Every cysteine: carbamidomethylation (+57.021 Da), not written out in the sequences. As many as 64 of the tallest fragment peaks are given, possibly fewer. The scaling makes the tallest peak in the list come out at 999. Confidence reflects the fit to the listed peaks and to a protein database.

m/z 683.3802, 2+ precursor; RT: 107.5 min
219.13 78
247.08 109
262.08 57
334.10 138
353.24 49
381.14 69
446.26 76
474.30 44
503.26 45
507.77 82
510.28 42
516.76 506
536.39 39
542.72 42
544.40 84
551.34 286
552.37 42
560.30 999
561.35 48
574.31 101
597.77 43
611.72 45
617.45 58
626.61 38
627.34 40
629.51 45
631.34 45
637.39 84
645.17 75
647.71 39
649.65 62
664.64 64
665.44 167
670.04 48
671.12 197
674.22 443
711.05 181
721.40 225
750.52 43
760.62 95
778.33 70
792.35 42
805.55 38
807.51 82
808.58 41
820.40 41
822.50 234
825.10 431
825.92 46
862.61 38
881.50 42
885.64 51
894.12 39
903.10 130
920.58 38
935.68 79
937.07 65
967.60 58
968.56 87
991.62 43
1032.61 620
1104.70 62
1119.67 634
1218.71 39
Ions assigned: y2 = 262.08, y4 = 446.26, y5 = 574.31, y6 = 721.40, y7 = 822.50, y8 = 935.68, y9 = 1032.61, y9 2+ = 516.76, y10 = 1119.67, y10 2+ = 560.30, y11 = 1218.71, b2 = 247.08, b3 = 334.10, b5 = 544.40, b7 = 792.35, b8 = 920.58, b9 = 991.62, b10 = 1104.70, y9-H2O 2+ = 507.77, y10-H2O 2+ = 551.34, b6-H2O = 627.34, a2 = 219.13, precursor-H2O 2+ = 674.22
Best candidate: FVSPLTFQALSR (confidence 99%)
Elemental formula: C64H100N16O17 | Theoretical neutral mass: 1364.7452 Da | Matched intensity: 63% | Protein match: Coenzyme A biosynthesis bifunctional protein CoaBC (coaBC, O35033) | Position in protein: 45-56 | Organism: Bacillus subtilis | Neutral mass: 1364.746 Da

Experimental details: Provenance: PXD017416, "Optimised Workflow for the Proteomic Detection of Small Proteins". Sample species: Bacillus subtilis subsp. subtilis str. 168. Recorded for this sample: strain: 168 trp+; material: cells; extract: trypsin digest; method: LTQ Orbitrap Elite, CID. Cleaved with trypsin. Fragmentation mode: CID. Fragment m/z values are accurate only to about 0.5.